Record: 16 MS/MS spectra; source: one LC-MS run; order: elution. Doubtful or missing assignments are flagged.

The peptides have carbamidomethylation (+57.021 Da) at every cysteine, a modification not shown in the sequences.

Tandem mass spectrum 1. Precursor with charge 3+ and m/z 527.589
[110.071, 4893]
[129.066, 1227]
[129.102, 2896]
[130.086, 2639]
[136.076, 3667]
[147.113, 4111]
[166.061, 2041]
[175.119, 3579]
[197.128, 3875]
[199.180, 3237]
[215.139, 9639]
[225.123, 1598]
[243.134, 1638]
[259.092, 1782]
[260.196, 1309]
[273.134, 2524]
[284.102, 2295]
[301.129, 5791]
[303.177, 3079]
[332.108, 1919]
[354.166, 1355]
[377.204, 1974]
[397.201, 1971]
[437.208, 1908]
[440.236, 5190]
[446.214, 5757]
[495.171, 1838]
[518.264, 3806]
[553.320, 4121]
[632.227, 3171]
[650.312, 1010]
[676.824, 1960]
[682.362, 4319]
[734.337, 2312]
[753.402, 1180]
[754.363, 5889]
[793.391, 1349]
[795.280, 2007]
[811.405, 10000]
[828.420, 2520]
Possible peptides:
1. LDSDRVSSASSTAER (good)
Modifications: none
Explained intensity: 9%
Observed mass: 1579.745 Da
Explained peaks: y1 (175.119), y5-H2O(2+) (273.134), y14(2+) (734.337), y13(2+) (676.824), y6 (650.312)

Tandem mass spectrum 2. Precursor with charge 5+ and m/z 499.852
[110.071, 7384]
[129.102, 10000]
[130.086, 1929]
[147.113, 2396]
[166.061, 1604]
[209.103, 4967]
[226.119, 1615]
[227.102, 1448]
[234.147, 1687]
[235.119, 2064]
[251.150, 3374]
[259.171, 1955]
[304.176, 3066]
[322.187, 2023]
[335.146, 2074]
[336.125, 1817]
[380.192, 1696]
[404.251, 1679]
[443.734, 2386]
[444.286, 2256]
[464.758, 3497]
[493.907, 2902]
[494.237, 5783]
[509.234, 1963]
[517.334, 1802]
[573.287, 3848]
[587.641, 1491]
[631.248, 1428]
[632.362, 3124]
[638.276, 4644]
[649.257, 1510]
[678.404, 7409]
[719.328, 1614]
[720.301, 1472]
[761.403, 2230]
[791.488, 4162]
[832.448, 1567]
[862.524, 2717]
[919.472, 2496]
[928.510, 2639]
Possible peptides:
1. LHEEEPPQNMKPHPGSDKPLSK (good)
Modifications: none
Explained intensity: 39%
Observed mass: 2494.224 Da
Explained peaks: y1-H2O (129.102), imm. H (110.071), b5 (638.276), y9(2+) (464.758), b2 (251.150), y9 (928.510), y1 (147.113), y4 (444.286), b4 (509.234), y1-NH3 (130.086), b3 (380.192), y2 (234.147), y16(3+) (587.641)
Likely interfering peptide: HALPLVGHR/2 at m/z 500.30, with b2 (209.103), b3 (322.187), y6 (678.404), y7 (791.488), y8 (862.524)

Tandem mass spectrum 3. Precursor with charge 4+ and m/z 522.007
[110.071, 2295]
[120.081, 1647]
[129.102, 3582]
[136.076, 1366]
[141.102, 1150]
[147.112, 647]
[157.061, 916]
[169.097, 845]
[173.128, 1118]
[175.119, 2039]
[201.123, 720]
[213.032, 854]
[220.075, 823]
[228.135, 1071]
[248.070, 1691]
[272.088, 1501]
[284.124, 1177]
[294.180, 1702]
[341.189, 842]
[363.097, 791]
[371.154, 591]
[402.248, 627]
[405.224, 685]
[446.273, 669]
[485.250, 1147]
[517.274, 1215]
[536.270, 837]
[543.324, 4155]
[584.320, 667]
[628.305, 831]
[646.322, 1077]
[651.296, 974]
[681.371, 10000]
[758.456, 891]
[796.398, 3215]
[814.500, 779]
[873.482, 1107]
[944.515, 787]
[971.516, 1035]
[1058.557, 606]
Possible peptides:
1. FPGIKHEYQANGPEDLNR (good)
Modifications: none
Explained intensity: 29%
Observed mass: 2083.999 Da
Explained peaks: b5 (543.324), imm. H (110.071), y1 (175.119), imm. F (120.081), imm. Y (136.076), y4 (517.274), int(GPE) (284.124), y5 (646.322), y5-H2O (628.305), b7(2+) (405.224), y3 (402.248)
Likely interfering peptide: SCDPVFYR/2 at m/z 522.23, with b2 (248.070), b3 (363.097), y3 (485.250), y4 (584.320), y5 (681.371), y6 (796.398)

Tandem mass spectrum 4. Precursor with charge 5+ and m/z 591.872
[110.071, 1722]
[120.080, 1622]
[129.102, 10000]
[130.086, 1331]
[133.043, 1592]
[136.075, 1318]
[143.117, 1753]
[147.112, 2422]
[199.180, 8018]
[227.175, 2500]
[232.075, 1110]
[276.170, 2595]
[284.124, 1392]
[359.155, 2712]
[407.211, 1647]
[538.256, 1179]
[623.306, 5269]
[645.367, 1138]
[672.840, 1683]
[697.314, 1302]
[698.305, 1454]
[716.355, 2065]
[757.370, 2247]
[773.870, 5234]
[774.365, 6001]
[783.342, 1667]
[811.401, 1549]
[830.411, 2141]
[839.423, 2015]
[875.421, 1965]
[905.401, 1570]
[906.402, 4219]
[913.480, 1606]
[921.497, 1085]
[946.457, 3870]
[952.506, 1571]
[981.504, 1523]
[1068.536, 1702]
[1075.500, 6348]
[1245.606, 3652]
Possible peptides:
1. EHTSHLEAELEKHMAAASAECQNYAK (tentative)
Observed mass: 2954.324 Da
Explained peaks: y1-H2O (129.102), y5 (623.306), y1 (147.112), imm. H (110.071), y6 (783.342), imm. C(cam) (133.043), b8 (905.401), y1-NH3 (130.086), imm. Y (136.075)

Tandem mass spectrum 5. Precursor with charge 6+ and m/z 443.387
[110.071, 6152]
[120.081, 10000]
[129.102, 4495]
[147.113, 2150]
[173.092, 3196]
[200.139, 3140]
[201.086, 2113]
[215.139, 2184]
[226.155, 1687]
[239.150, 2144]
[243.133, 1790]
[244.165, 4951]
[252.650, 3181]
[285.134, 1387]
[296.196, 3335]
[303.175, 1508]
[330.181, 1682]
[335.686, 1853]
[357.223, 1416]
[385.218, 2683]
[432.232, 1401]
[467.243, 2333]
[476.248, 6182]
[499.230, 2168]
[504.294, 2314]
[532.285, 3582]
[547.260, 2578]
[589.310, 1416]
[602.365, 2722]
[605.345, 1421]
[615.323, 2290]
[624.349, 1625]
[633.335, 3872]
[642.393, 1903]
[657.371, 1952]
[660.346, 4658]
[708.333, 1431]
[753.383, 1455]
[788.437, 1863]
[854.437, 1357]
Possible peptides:
1. VREFTMAEIEHFVDPTEKDHPK (good)
Modifications: none
Explained intensity: 68%
Observed mass: 2654.278 Da
Explained peaks: b2-NH3(2+) (120.081), y8(2+) (476.248), imm. H (110.071), y2 (244.165), y1-H2O (129.102), b5 (633.335), b4 (532.285), int(AE-CO) (173.092), b3 (385.218), y8-H2O(2+) (467.243), a4 (504.294), b5-H2O (615.323), int(EI-CO) (215.139), int(HFVD) (499.230), y1 (147.113), b2-NH3 (239.150), int(AE) (201.086), int(EI) (243.133), y2-H2O (226.155), y5 (624.349), y6 (753.383), int(PTEKDH) (708.333), a3 (357.223), int(HF) (285.134), y7 (854.437)

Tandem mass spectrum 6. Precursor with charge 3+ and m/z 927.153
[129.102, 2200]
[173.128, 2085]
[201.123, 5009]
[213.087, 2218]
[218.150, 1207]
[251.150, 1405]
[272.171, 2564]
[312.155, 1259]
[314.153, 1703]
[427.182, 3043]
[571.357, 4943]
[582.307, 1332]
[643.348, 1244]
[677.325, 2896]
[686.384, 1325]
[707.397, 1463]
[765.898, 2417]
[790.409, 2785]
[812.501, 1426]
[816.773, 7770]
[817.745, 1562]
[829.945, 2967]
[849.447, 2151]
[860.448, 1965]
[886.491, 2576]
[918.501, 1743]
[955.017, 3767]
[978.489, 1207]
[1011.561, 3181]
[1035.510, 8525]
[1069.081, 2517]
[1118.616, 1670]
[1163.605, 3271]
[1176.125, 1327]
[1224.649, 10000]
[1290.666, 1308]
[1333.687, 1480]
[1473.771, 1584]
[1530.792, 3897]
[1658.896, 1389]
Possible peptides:
1. ISMPDVDLHLKGPNVKGEYDVTVPR (firm)
Modifications: none
Explained intensity: 86%
Observed mass: 2778.437 Da
Explained peaks: y22(2+) (1224.649), y9 (1035.510), y22(3+) (816.773), b2 (201.123), y5 (571.357), y14 (1530.792), y17(2+) (955.017), y10 (1163.605), y18(2+) (1011.561), int(PDVD) (427.182), y15(2+) (829.945), int(PDVDLH) (677.325), y16(2+) (886.491), y2 (272.171), y19(2+) (1069.081), y14(2+) (765.898), int(PD) (213.087), y7 (849.447), a2 (173.128), y23(3+) (860.448), b3-H2O (314.153), y20(2+) (1118.616), y13 (1473.771), y24(2+) (1333.687), int(LH) (251.150), y15 (1658.896), y10(2+) (582.307), y21(2+) (1176.125), y6 (686.384), int(PDV) (312.155), y8 (978.489)

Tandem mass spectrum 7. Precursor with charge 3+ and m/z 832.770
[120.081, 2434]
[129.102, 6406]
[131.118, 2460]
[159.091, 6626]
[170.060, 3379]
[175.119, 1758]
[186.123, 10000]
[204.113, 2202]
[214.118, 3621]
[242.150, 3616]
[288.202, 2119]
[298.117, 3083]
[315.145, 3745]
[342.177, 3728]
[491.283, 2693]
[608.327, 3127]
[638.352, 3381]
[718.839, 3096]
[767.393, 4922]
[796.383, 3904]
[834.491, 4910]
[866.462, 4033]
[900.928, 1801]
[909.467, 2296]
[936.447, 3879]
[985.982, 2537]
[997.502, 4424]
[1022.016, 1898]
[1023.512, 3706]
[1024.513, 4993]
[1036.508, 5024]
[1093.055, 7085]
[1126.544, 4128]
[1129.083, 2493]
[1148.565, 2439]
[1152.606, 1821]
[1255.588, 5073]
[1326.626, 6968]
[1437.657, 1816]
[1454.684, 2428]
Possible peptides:
1. LQTLKEELDFQKNIYSEELR (good)
Modifications: none
Explained intensity: 13%
Observed mass: 2495.288 Da
Explained peaks: y6 (796.383), y8 (1023.512), b2 (242.150), imm. F (120.081), y7 (909.467), y2 (288.202), y1 (175.119)

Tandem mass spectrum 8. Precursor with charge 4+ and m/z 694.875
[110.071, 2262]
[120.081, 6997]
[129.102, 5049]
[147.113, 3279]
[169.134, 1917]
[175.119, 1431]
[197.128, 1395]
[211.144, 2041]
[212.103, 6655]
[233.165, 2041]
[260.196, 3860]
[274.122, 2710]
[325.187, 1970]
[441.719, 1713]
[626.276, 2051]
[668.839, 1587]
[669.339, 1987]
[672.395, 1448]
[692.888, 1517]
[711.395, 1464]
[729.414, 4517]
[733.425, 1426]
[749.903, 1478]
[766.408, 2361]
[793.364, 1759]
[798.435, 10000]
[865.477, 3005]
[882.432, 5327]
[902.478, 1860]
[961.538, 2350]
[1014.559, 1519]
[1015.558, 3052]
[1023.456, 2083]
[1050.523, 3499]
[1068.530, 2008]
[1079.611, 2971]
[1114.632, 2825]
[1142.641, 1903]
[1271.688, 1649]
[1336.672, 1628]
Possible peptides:
1. GPNVKGDVDVSIPNIEGDLKGPSLDIK (good)
Modifications: none
Explained intensity: 46%
Observed mass: 2775.471 Da
Explained peaks: y15(2+) (798.435), b9 (882.432), y1-H2O (129.102), y7 (729.414), y2 (260.196), b11-H2O (1050.523), y1 (147.113), int(PNIEGD) (626.276), b11 (1068.530), int(IPN) (325.187), y11 (1142.641), b9(2+) (441.719), y12 (1271.688), y13(2+) (692.888), y14(2+) (749.903), y6 (672.395)
Likely interfering peptide: FRCDTLTEVDLVDLMKK/3 at m/z 695.02, with y6 (733.425), b6 (793.364), y8 (961.538), b8 (1023.456)

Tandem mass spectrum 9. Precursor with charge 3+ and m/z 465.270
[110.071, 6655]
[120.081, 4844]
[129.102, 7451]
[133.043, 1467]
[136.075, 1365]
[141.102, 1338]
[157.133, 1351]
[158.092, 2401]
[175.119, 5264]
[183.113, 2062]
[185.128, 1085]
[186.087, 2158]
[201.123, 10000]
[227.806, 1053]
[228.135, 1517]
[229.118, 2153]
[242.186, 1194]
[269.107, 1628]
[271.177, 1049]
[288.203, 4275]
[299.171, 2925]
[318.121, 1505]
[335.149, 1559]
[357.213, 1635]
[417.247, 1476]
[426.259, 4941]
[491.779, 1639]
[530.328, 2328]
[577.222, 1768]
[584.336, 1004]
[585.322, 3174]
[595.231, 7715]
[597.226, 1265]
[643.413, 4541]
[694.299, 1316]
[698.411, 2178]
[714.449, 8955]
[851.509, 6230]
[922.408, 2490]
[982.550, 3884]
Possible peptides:
1. INALMHALIELR (firm)
Modifications: none
Explained intensity: 52%
Observed mass: 1392.788 Da
Explained peaks: y6 (714.449), imm. H (110.071), y7 (851.509), y1 (175.119), y7(2+) (426.259), y5 (643.413), y2 (288.203), y8 (982.550), b3 (299.171), y1-NH3 (158.092), y4 (530.328), int(NA) (186.087), y8(2+) (491.779), int(MH) (269.107), b2 (228.135), y3 (417.247), int(AL-CO) (157.133), int(AL) (185.128), a3 (271.177)

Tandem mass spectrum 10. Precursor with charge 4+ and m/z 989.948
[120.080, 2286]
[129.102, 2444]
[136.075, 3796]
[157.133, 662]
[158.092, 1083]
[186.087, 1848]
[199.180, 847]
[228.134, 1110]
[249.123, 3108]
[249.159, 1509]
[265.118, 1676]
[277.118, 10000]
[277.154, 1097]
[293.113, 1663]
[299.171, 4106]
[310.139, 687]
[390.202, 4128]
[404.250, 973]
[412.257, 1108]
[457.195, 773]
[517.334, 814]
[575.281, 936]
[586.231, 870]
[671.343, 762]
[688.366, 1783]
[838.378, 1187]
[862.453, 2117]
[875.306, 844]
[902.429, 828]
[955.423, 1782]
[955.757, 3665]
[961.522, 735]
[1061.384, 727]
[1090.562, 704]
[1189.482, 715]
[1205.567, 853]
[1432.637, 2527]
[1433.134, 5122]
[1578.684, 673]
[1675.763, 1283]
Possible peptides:
1. FEIINAIYEPTEEECEWKPDEEDEVSEELKEK (good)
Modifications: only the fixed ones
Explained intensity: 81%
Observed mass: 3955.763 Da
Explained peaks: b2 (277.118), b3 (390.202), int(INA) (299.171), imm. Y (136.075), y23(3+)+i (955.757), a2 (249.123), y1-H2O (129.102), imm. F (120.080), y7 (862.453), int(NA) (186.087), b6 (688.366), y23(3+) (955.423), int(YE-CO) (265.118), int(YE) (293.113), int(IY-CO) (249.159), y14 (1675.763), y14(2+) (838.378), int(IN) (228.134), int(IINA) (412.257), int(IY) (277.154), int(NA-CO) (158.092), y3 (404.250), int(PTEEE) (586.231), y15(2+) (902.429), y4 (517.334), int(EPTE) (457.195), b6-NH3 (671.343), y8 (961.522), y9 (1090.562), y13 (1578.684)

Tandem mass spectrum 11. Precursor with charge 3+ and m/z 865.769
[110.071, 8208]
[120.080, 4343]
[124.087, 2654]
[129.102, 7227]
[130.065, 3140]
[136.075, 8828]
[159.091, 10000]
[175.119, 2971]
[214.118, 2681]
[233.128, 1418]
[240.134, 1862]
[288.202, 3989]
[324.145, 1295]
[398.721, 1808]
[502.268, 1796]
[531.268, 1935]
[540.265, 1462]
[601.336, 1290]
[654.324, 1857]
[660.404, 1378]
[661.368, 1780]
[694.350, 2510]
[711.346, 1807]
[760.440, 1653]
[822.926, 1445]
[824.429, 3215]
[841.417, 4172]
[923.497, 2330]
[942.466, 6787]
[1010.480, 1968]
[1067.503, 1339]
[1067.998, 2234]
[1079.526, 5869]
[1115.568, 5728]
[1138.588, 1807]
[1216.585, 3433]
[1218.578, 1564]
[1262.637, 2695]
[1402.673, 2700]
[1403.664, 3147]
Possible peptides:
1. GVGMGMTVPVSFAVFPNEDGSLQKK (tentative)
Observed mass: 2594.285 Da
Explained peaks: a2 (129.102), y10 (1115.568), imm. F (120.080), b13-H2O (1216.585), y11 (1262.637), b3 (214.118), int(PVSFA) (502.268), y6 (660.404), int(PVSFAV) (601.336)
Likely interfering peptide: YPIEHGIITNWDDMEKIWHHTFYNELR/4 at m/z 865.16, with y1 (175.119), y2 (288.202), y5 (694.350), y6 (841.417), b8 (923.497), y7 (942.466), y8 (1079.526), b10 (1138.588), y10 (1402.673)

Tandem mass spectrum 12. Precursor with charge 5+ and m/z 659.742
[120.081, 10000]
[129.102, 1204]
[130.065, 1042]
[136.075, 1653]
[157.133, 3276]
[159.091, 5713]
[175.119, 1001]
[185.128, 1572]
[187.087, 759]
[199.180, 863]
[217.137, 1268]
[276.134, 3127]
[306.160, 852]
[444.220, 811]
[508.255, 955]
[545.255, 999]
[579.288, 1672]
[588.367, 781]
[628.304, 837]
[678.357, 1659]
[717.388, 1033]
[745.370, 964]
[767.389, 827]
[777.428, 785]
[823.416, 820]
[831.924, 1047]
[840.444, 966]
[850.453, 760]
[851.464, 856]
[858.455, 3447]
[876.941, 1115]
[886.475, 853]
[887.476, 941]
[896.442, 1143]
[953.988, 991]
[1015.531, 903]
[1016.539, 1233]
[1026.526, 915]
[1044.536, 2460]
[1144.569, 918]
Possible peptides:
1. MLLDLSEEHKEHLAFLPQVDTAVVAEFGR (tentative)
Observed mass: 3293.674 Da
Explained peaks: imm. F (120.081), y5 (579.288), y6 (678.357), a2 (217.137), y1 (175.119), b16(2+) (953.988), y4 (508.255), y7 (777.428)

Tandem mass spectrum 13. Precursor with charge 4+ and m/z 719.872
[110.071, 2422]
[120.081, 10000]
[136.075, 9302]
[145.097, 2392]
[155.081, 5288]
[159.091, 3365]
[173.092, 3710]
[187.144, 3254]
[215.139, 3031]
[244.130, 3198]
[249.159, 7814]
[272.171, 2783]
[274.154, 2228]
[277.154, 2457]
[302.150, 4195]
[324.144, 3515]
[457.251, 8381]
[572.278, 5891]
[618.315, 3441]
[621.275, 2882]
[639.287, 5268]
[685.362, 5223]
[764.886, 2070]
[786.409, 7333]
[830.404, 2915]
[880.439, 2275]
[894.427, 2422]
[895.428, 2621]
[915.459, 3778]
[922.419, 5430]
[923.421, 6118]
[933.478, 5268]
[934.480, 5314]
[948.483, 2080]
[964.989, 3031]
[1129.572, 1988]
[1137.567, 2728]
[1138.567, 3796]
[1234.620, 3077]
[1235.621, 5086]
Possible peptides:
1. LYTAAVDTIVAVMAEGKEHALCVGVMK (good)
Modifications: only the fixed ones
Explained intensity: 31%
Observed mass: 2875.459 Da
Explained peaks: imm. Y (136.075), a2 (249.159), y22(3+) (786.409), y10(2+) (572.278), y17(2+) (915.459), int(TAA) (244.130), y18(2+) (964.989), y15(2+) (830.404), b2 (277.154), imm. H (110.071), y14(2+) (764.886), y21(2+) (1129.572)

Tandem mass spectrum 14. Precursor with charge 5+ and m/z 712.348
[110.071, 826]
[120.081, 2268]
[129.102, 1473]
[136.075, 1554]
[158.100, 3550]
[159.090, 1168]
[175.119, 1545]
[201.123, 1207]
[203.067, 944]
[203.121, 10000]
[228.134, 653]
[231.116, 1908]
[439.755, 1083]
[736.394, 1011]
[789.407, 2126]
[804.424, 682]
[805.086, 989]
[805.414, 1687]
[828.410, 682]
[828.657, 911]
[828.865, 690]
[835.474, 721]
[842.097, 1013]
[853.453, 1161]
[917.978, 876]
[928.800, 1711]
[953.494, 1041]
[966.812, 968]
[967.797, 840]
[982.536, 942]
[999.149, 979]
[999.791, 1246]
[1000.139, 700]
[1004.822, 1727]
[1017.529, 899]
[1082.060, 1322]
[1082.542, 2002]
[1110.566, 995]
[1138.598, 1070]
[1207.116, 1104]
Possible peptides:
1. MVSDINNGWQHLEQAEKGYEEWLLNEIRR (good)
Modifications: none
Explained intensity: 56%
Observed mass: 3556.704 Da
Explained peaks: a2 (203.121), y12(2+) (789.407), b2 (231.116), y24(3+) (1004.822), y22(3+) (928.800), y19(3+)+i (805.414), imm. Y (136.075), y1 (175.119), imm. W (159.090), y13(2+) (853.453), y19(2+) (1207.116), y15(2+) (953.494), y19(3+) (805.086), y23(3+) (966.812), int(SD) (203.067), y16(2+) (1017.529), y14(2+) (917.978), imm. H (110.071), int(IN) (228.134)

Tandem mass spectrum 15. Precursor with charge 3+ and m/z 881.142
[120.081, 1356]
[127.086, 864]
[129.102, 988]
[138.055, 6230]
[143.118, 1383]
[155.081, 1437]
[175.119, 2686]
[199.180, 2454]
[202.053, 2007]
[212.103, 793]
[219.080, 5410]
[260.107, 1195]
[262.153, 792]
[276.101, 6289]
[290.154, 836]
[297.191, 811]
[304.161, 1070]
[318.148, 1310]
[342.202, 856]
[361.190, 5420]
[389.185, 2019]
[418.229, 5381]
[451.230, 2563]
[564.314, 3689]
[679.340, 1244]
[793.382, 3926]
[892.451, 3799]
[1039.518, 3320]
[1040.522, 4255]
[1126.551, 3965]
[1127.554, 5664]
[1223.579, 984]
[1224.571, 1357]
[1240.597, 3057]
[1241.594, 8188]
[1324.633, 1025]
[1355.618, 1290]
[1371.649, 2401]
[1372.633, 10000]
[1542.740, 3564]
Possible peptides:
1. ILDAELEAELEKLSLSEGGLIPSSK (tentative)
Observed mass: 2640.404 Da
Explained peaks: y4 (418.229), a2 (199.180), y1-H2O (129.102), b3 (342.202)

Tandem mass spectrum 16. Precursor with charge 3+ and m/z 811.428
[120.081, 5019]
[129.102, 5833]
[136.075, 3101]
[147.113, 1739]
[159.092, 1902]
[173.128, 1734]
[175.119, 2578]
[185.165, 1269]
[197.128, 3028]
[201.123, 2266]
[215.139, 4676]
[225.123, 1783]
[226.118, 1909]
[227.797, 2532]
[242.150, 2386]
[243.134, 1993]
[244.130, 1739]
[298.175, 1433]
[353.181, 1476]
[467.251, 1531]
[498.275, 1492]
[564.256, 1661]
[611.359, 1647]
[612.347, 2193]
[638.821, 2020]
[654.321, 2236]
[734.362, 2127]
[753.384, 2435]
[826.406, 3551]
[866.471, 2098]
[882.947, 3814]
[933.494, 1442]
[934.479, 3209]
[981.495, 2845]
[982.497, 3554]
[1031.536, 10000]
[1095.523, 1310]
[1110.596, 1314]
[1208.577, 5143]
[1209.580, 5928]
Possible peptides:
1. ELQPSIIFIDEVDSLLCERR (good)
Modifications: only the fixed ones
Explained intensity: 38%
Observed mass: 2431.262 Da
Explained peaks: y17(2+) (1031.536), imm. F (120.081), a2 (215.139), y14(2+) (882.947), y13(2+) (826.406), y1 (175.119), y10(2+) (638.821), b2 (243.134), b2-H2O (225.123), y7(2+) (467.251), b3-H2O (353.181), y7 (933.494), int(PSI) (298.175)

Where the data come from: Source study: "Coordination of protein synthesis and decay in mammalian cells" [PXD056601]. The sample originates from Mus musculus. Proteins were digested with trypsin. Spectra were acquired by HCD fragmentation; the instrument was Orbitrap Exploris 480.